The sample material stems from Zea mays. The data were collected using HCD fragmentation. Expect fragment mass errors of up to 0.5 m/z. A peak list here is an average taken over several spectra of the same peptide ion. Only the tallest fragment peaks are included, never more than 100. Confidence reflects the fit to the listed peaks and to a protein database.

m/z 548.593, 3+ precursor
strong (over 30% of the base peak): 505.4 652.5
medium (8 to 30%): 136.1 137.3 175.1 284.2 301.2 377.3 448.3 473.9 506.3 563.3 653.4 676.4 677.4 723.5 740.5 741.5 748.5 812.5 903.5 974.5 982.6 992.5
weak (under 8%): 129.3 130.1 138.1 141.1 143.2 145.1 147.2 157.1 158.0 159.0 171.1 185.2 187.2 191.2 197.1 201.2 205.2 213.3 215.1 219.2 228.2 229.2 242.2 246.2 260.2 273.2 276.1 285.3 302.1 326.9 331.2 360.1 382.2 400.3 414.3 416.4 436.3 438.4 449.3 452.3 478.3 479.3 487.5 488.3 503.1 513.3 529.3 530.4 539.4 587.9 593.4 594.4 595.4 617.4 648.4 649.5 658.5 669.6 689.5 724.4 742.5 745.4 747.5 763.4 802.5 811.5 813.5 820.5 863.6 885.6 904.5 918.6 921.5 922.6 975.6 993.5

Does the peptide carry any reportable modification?
None.

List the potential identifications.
{"YHFDLSGTAFGAMAR": 0.99}

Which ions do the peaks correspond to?
imm. Y at 136.1, y1 at 175.1, y2 at 246.2, a2 at 273.2, b2-NH3 at 284.2, b2 at 301.2, y3 at 377.3, y4 or b3 at 448.3, y5 at 505.4, y5 iso1 at 506.3, b4 at 563.3, y6 at 652.5, y6 iso1 at 653.4, b5 at 676.4, b5 iso1 at 677.4, y7 at 723.5, y7 iso1 at 724.4, b6-H2O at 745.4, b6 at 763.4, b7 at 820.5, b8-H2O at 903.5, b8-H2O iso1 at 904.5, b8 at 921.5, b8 iso1 at 922.6, b9-H2O at 974.5, b9-H2O iso1 at 975.6, b9 at 992.5, b9 iso1 at 993.5